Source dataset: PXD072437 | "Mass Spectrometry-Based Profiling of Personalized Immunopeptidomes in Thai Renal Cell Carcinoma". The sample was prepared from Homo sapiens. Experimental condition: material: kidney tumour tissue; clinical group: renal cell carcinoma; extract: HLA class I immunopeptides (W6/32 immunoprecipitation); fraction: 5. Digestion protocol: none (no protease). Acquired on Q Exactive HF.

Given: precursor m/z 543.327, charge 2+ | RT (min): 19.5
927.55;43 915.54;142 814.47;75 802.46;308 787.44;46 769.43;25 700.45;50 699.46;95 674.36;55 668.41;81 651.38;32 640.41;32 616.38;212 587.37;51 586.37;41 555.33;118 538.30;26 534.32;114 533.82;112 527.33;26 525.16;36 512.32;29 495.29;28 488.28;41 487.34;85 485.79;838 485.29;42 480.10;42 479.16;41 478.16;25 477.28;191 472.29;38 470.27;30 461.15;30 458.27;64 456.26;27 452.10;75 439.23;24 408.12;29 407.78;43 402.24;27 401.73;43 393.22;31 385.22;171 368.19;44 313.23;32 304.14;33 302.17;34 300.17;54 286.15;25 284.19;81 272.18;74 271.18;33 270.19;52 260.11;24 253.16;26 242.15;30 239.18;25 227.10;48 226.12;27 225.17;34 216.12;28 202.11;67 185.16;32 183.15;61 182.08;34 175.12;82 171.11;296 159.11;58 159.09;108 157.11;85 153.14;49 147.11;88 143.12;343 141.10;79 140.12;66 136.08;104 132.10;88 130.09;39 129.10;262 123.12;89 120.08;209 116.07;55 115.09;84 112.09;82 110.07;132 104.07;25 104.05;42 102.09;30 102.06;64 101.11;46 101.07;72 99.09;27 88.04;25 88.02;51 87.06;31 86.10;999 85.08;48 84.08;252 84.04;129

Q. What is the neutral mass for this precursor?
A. 1084.639 Da, obtained as 2 × (m/z − 1.00728).

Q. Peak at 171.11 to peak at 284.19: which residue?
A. The spacing of 113.08 matches leucine or isoleucine (L/I), whose residue mass is 113.08.

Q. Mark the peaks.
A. 86.10 [imm. L/I], 143.12 [a2], 802.46 [y6], 171.11 [b2], 129.10 [y1-H2O], 84.08 [imm. K-NH3], 616.38 [y5], 915.54 [y7], 84.04 [imm. E-H2O], 534.32 [precursor-H2O²⁺], 159.09 [imm. W], 147.11 [y1], 487.34 [y4], 112.09 [imm. R-NH3], 284.19 [b3], 458.27 [y7²⁺], 102.06 [imm. E], 101.11 [imm. K], 401.73 [y6²⁺], 130.09 [y1-NH3], 393.22 [y6-NH3²⁺], 470.27 [b4]

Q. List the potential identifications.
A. AVLWEALRK
Confidence: 98%
Not ruled out: none found

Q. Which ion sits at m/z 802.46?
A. m/z 802.46 corresponds to y6, i.e. the last 6 residues (WEALRK), charge 1+.

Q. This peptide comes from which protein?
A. Melanoma-associated antigen D1 (MAGED1, Q9Y5V3), residues 580 to 588 (shared; other genes: 1).